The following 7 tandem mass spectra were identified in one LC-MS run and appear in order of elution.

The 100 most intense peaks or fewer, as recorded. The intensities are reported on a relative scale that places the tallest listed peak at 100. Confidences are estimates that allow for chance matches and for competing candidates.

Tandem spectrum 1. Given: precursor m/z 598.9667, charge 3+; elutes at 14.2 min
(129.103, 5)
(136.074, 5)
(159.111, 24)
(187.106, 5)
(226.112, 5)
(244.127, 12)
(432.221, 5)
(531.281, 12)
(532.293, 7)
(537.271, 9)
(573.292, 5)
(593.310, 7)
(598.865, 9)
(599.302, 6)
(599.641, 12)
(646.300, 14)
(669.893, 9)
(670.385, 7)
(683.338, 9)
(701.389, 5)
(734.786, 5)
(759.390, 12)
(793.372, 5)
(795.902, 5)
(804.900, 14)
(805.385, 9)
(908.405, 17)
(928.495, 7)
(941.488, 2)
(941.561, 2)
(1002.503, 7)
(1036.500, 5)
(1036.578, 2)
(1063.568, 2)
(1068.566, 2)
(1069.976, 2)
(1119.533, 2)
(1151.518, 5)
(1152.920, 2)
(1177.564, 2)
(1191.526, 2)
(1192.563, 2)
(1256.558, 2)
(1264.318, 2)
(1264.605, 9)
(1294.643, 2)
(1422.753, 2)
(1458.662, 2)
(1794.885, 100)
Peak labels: 432.221: y3 +QER, 793.372: y6 +FDV, 908.405: y7 +D, 1036.500: y8 +K, 1151.518: y9 +D, 683.338: y11^2 +TI, 804.900: y13^2 +DK, 187.106: b2 +SV, 531.281: b5 +DKT, 759.390: b7 +ID, 1002.503: b9 +KD, 1264.605: b11 +FD, 795.902: y13-18^2, 159.111: a2, 1794.885: prec
Assignment: SVDKTIDKDFDVQER (prob. 99%)
Explained intensity: 58%
Order not shown by the fragments: S1-V2, D3-K4, F10-D11, Q13-R15

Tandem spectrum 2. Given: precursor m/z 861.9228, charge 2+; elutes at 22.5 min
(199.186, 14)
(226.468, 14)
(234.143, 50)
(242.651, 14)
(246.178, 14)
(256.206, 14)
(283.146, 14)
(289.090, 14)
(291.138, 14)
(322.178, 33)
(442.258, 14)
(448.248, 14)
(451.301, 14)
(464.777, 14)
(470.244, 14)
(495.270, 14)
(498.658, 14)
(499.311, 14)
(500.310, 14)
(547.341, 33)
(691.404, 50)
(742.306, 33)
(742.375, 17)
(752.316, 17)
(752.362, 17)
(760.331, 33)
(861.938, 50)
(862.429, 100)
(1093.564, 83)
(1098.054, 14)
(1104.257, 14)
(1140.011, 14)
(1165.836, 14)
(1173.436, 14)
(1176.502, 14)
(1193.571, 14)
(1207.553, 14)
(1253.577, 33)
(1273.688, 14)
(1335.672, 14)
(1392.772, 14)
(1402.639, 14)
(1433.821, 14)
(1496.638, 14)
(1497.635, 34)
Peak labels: 234.143: y2 +SK, 547.341: y5 +LIS, 691.404: y7 +GS, 1093.564: y10 +ELC[Carbamidomethyl], 1253.577: y11 +C[Carbamidomethyl], 1496.638: y13 +DQ, 1176.502: b10, 1402.639: b12 +LI, 742.306: b6-17
Assignment: LIDQC[Carbamidomethyl]ELC[Carbamidomethyl]GSLISSK (prob. 90%)
Explained intensity: 32%
Order not shown by the fragments: D3-Q4, E6-C8, G9-S10, S14-K15

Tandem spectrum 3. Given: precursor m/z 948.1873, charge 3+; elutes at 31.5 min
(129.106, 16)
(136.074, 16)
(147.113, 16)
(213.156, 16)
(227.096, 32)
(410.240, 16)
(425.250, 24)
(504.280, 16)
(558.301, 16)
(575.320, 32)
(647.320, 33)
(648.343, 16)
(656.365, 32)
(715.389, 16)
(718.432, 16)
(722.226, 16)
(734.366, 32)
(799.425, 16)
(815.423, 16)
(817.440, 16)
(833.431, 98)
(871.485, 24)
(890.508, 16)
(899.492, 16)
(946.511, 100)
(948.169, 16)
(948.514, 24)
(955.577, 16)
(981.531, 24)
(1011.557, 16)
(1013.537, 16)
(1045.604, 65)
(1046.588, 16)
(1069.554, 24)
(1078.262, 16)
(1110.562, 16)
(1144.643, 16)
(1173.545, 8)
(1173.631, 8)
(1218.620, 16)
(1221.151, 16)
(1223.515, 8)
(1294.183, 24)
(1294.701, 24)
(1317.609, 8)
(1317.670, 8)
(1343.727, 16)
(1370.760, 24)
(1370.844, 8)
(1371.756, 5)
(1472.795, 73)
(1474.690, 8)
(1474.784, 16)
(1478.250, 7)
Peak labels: 147.113: y1 +K, 734.366: y7, 833.431: y8 +V, 946.511: y9 +I, 1045.604: y10 +V, 1144.643: y11 +V, 1370.760: y13 +PE, 1013.537: y19^2, 1294.183: y24^2, 504.280: b5, 575.320: b6 +A, 817.440: b8 +LE, 1343.727: b13, 1472.795: b14 +E, 899.492: b17^2 +PEV, 815.423: y8-18, 1069.554: y20-17^2, 799.425: b8-18, 1046.588: b20-17^2, 1371.756: y13 isotope
Assignment: AAIFTALEPLKSTEPEVVIVSGTEVNK (prob. 90%)
Explained intensity: 53%
Order not shown by the fragments: A1-I3, F4-T5, L7-E8, P9-T13, P15-E16, S21-N26

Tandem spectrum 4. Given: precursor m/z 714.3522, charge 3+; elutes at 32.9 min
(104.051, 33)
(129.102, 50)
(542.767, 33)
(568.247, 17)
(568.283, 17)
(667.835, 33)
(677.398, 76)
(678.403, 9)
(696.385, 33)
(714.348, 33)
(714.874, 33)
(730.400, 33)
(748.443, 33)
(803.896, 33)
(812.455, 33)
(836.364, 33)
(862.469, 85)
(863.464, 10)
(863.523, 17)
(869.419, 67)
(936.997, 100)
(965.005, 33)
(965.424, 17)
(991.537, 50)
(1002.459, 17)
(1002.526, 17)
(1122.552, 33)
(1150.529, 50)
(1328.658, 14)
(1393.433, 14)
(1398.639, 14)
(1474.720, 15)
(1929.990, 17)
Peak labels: 677.398: y5, 748.443: y6 +A, 862.469: y7 +N, 991.537: y8 +E, 1122.552: y9 +M, 1150.529: b9, 1002.459: b8-17, 714.348: prec^3, 104.051: Imm-M, 678.403: y5 isotope
Assignment: LAKFEDWEMENAEFLLR (prob. 90%)
Explained intensity: 38%
Order not shown by the fragments: L1-E8, E13-R17

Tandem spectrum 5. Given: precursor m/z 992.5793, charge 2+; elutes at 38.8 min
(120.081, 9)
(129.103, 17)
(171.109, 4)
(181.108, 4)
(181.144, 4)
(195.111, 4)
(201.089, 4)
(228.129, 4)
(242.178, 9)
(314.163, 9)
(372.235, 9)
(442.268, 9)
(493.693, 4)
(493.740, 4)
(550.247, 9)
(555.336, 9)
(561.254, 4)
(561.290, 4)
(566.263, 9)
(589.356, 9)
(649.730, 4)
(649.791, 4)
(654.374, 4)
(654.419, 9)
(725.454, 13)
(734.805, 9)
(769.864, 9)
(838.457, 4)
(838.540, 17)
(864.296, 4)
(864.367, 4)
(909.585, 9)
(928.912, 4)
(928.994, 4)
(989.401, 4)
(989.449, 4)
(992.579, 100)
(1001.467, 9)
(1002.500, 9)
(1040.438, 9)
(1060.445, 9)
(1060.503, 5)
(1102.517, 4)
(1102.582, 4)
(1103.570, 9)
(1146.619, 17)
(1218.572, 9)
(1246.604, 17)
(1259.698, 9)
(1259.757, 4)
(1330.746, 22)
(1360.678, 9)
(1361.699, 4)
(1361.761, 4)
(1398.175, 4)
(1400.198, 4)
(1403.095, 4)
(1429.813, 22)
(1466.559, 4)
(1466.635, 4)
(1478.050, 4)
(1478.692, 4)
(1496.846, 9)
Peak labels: 589.356: y5, 1146.619: y11, 1259.698: y12 +L, 1330.746: y13 +A, 1429.813: y14 +V, 654.419: b6, 725.454: b7 +A, 838.540: b8 +L, 909.585: b9 +A, 1496.846: b15, 992.579: prec^2, 442.268: int. KVDV
Assignment: LKVDVVALANDTVGTLLSR (prob. 90%)
Explained intensity: 44%
Order not shown by the fragments: L1-V5, N10-G14, L16-R19

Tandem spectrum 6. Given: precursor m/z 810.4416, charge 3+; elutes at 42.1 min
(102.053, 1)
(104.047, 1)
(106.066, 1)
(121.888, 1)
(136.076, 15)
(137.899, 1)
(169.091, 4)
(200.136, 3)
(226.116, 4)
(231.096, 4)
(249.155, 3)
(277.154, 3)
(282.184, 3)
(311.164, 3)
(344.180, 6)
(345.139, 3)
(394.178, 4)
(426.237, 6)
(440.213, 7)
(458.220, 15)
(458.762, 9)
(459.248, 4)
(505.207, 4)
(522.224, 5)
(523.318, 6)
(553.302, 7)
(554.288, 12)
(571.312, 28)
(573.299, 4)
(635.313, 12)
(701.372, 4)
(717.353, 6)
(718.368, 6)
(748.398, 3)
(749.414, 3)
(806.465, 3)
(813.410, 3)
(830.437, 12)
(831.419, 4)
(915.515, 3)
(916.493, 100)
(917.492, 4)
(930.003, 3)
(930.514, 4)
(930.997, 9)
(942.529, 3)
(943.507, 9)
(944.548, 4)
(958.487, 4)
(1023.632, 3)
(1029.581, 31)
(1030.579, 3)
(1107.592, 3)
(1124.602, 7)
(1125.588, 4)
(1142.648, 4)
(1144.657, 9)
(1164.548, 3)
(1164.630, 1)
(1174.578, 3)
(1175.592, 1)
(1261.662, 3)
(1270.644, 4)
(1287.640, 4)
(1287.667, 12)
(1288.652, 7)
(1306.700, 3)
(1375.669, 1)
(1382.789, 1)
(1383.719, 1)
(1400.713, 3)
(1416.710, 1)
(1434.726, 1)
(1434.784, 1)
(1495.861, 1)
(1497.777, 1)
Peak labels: 394.178: y3 +C[Carbamidomethyl]SK, 522.224: y4 +Q, 635.313: y5 +L, 748.398: y6 +L, 916.493: y8 +PA, 1029.581: y9 +L, 1142.648: y10 +I, 930.003: y16^2, 458.220: b4, 571.312: b5 +I, 1124.602: b10, 1287.667: b11 +Y, 1400.713: b12 +I, 505.207: y4-17, 311.164: b3-18, 440.213: b4-18, 553.302: b5-18, 554.288: b5-17, 1270.644: b11-17, 1383.719: b12-17, 200.136: a2, 226.116: int. PQ, 231.096: int. TE, 277.154: int. YI, 344.180: int. TEI, 345.139: int. NTE, 717.353: int. PQSLQY, 136.076: Imm-Y, 917.492: y8 isotope, 1030.579: y9 isotope
Assignment: LNTEIPQSLQYILPALLQC[Carbamidomethyl]SK (prob. 99%)
Explained intensity: 65%
Order not shown by the fragments: L1-E4, P6-Q10, P14-A15, C19-K21

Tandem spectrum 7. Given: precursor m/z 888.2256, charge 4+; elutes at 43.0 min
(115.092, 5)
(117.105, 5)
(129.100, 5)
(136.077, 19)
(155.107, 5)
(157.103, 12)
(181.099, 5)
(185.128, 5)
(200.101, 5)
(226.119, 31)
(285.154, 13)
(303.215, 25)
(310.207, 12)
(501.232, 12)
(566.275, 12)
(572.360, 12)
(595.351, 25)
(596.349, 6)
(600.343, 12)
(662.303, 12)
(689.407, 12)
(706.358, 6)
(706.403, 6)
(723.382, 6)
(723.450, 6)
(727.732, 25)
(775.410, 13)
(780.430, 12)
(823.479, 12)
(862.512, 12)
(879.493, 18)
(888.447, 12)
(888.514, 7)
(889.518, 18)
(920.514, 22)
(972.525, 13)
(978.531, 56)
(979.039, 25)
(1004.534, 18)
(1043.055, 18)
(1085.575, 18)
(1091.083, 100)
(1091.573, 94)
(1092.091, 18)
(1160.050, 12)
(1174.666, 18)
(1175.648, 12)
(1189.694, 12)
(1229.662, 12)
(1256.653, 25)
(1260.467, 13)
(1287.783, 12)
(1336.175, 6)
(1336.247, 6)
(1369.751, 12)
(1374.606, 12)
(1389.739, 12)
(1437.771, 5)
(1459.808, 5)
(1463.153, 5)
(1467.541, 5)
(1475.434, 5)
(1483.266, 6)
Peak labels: 303.215: y2 +KR, 689.407: y6, 1004.534: y9 +DIS, 1174.666: y11 +GL, 1389.739: y13 +NT, 978.531: y18^2, 1091.083: y20^2 +PQ, 727.732: y20^3, 1336.175: y24^2, 285.154: b3 +GVQ, 780.430: b8, 879.493: b9 +V, 1256.653: b12 +VDY, 1369.751: b13 +L, 226.119: int. QP, 595.351: int. PVLDAV, 136.077: Imm-Y, 596.349: int. PVLDAV isotope, 979.039: y18^2 isotope
Assignment: GVQPVLDAVVDYLPQPNEILNTGLDISTGVEKR (prob. 90%)
Explained intensity: 46%
Order not shown by the fragments: G1-Q3, P4-A8, V10-Y12, P14-Q15, P16-L20, N21-T22, G23-L24, D25-S27, T28-E31, K32-R33

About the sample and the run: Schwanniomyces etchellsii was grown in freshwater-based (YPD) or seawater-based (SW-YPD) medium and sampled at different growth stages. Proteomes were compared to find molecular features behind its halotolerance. Sample details: organism: Schwanniomyces etchellsii; strain: CECT 11406; material: yeast cells. The digesting enzyme was trypsin. Instrument | TripleTOF 6600+.